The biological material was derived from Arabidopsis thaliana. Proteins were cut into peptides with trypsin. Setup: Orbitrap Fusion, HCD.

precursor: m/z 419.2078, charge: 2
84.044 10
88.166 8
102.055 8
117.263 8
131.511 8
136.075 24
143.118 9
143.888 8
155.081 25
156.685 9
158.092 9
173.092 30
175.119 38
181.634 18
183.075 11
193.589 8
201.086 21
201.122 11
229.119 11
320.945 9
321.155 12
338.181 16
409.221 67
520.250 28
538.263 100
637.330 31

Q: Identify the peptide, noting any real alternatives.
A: EAVEAYR
Match probability: 0.99
Other contenders: none found

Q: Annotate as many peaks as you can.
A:
84.044  imm(E-H2O)
102.055  a1
136.075  imm(Y)
158.092  y1-NH3
173.092  a2
175.119  y1
183.075  b2-H2O
201.086  b2
201.122  internal-VE-CO
229.119  internal-VE
321.155  y2-NH3
338.181  y2
409.221  y3
520.250  y4-H2O
538.263  y4
637.330  y5

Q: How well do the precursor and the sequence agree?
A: theoretical_mz=419.2087; error=-2.1 ppm.